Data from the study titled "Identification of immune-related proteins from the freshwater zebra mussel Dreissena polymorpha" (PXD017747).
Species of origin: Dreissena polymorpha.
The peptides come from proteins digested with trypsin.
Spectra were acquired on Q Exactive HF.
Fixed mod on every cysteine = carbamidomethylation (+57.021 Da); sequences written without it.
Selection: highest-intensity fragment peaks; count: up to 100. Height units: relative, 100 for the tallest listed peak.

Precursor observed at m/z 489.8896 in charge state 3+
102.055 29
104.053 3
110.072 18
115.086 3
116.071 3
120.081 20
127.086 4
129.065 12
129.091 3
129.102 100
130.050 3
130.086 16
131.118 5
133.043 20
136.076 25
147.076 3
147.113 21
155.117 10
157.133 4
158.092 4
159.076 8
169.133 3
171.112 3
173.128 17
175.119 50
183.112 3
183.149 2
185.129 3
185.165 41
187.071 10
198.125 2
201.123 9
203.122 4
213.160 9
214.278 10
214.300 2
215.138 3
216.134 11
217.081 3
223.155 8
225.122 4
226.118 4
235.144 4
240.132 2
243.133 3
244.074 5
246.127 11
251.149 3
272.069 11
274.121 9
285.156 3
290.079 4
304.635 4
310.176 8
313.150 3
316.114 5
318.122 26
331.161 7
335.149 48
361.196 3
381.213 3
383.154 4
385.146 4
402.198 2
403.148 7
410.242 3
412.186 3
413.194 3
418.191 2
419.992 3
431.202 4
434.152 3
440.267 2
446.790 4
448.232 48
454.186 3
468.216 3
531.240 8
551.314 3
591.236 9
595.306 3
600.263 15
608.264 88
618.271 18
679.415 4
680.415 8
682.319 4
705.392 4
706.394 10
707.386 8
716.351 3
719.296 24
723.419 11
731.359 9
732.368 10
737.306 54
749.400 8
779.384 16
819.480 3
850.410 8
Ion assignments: 175.119 [y1], 335.149 [y2], 448.232 [y3], 608.264 [y4], 304.635 [y4^2+], 737.306 [y5], 216.134 [b2], 331.161 [b3], 402.198 [b4], 531.240 [b5], 618.271 [b6], 731.359 [b7], 158.092 [y1-NH3], 318.122 [y2-NH3], 431.202 [y3-NH3], 591.236 [y4-NH3], 719.296 [y5-H2O], 198.125 [b2-H2O], 313.150 [b3-H2O], 600.263 [b6-H2O], 316.114 [int(DAE)], 403.148 [int(DAES)], 434.152 [int(CLC)], 102.055 [imm E], 133.043 [imm C(cam)]
Peptide matches:
* SKDAESLECLCR, probability 99%
Modifications: only the fixed ones | Chemical formula: C57H98N18O23S2 | Error: -1.6 ppm | Matched intensity: 45% | Bonds covered: 10 of 11 | Source protein: Uncharacterized protein (DPMN_123942, A0A9D4JS11) | Protein positions: 908-919 | Protein's organism: Dreissena polymorpha | Measured neutral mass: 1466.647 Da | Order taken from the database: S1-K2